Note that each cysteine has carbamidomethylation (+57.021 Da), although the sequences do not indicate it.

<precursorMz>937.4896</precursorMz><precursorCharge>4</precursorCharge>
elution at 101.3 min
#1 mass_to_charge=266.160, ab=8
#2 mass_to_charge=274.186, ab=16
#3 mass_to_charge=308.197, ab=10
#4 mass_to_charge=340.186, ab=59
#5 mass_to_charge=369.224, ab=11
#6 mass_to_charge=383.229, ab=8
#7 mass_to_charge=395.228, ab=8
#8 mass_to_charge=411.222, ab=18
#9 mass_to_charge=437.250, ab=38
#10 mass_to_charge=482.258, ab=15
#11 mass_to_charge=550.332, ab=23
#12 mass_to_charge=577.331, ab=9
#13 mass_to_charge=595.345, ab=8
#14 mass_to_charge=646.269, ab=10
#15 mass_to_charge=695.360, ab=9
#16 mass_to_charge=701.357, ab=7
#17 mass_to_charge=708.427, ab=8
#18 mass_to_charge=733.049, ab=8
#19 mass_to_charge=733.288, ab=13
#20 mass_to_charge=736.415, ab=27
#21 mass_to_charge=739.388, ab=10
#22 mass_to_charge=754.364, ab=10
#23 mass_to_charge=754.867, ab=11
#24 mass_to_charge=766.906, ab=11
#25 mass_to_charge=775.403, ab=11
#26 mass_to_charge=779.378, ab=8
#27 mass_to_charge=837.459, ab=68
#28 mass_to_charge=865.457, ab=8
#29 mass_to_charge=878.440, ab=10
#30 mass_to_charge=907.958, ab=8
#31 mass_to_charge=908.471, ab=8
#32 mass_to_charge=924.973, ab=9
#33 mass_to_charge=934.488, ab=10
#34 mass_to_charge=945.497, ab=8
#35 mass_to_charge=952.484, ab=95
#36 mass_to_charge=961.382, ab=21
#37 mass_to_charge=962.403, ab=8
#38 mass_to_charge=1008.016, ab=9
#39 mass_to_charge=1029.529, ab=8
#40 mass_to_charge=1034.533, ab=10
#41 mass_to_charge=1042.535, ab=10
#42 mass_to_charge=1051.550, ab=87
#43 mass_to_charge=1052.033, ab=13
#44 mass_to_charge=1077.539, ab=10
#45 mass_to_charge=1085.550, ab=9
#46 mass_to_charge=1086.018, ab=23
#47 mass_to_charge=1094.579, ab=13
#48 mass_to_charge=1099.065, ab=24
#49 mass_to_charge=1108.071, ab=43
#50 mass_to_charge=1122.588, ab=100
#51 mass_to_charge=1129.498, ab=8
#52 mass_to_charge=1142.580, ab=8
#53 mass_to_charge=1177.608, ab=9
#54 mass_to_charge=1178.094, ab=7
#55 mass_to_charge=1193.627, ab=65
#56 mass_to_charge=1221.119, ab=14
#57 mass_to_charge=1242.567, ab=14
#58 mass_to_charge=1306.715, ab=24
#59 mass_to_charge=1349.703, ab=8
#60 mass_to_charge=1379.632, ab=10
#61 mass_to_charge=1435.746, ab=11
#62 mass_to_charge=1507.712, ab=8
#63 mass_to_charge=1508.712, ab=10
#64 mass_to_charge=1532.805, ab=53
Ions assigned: 266.16 -> HK internal, 274.19 -> y2, 308.20 -> PPI internal, 340.19 -> LPE internal, 395.23 -> PPIS internal, 411.22 -> PELA internal, 437.25 -> y3, 482.26 -> PELAA internal, 550.33 -> y4, 595.35 -> PPISLS internal, 646.27 -> b6, 701.36 -> b20(3+), 733.29 -> b7, 736.42 -> y5, 754.36 -> b14(2+), 754.87 -> b14(2+)+i, 766.91 -> y13(2+), 837.46 -> y6, 907.96 -> b17(2+), 934.49 -> y7-18, 952.48 -> y7, 961.38 -> b9, 1008.02 -> b19(2+), 1034.53 -> y8-17, 1042.54 -> b20-18(2+), 1051.55 -> y8, 1099.07 -> b21-18(2+), 1108.07 -> b21(2+), 1122.59 -> y9, 1193.63 -> y10, 1221.12 -> b23(2+), 1242.57 -> b12, 1306.72 -> y11, 1379.63 -> b13, 1435.75 -> y12, 1507.71 -> b14, 1508.71 -> b14+i, 1532.81 -> y13
Sequences that fit:
#1 GTN[Deamidated]DKESPMPAIHKPPISLSLPELAAVDTWLYVR, 90%
Calculated monoisotopic mass: 3745.9389 Da
Precursor error: -2.6 ppm
Intensity explained: 80%
Bond coverage: 21 of 33
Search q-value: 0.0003
Species: Nitrospira moscoviensis

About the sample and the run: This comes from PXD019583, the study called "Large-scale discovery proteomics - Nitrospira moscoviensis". Biological source: Nitrospira moscoviensis. Sample details: run type: fraction series; strain: M-1; genome: NZ_CP011801.1; material: cells; medium: NOB mineral salts medium with nitrite; setting: membrane bioreactor, steady state; extract: soluble protein fraction, high pH reversed-phase fractionated; fraction: high pH fraction 8. The peptides result from digestion with trypsin. Note that the instrument was Q Exactive.